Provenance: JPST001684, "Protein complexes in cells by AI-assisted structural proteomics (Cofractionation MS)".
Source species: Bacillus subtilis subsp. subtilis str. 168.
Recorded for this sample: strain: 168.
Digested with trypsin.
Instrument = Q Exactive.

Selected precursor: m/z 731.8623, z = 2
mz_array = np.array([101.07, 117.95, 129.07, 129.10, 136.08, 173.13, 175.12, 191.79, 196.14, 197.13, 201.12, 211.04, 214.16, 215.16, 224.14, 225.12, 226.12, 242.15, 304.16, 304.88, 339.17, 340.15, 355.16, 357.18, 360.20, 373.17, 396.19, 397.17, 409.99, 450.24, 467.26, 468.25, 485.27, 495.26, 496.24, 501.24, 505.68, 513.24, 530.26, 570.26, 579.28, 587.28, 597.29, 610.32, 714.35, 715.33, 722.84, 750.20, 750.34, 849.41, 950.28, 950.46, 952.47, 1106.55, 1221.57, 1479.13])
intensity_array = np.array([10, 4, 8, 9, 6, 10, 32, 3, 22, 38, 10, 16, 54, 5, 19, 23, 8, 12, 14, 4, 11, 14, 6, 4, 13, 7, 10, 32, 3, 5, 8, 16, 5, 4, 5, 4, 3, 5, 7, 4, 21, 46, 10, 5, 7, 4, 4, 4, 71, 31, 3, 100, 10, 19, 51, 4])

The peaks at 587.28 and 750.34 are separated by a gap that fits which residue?
The observed gap, 163.06, agrees with the residue mass of tyrosine (Y), 163.06.

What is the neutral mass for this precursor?
Using (m/z − 1.00728) × 2, the mass is 1461.710 Da.

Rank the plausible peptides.
#1 QLDGVTVYGPEER	firm

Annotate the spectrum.
y1: 175.12
y2: 304.16
y4: 530.26
y5: 587.28
y6: 750.34
y7: 849.41
y8: 950.46
y10: 1106.55
y11: 1221.57
b2: 242.15
b3: 357.18
y5-17: 570.26
b2-18: 224.14
b2-17: 225.12
b3-18: 339.17
b3-17: 340.15
b4-18: 396.19
b4-17: 397.17
b5-18: 495.26
b5-17: 496.24
b6-17: 597.29
a1: 101.07
a2: 214.16
internal-VT-28: 173.13
internal-VT: 201.12
internal-DGVT: 373.17
Imm-Y: 136.08

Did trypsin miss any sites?
Count: 0.

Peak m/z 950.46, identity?
The identity of the m/z 950.46 peak is y8: the last 8 residues (TVYGPEER), charge 1+.

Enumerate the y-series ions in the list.
y1, y2, y4, y5, y6, y7, y8, y10 and y11.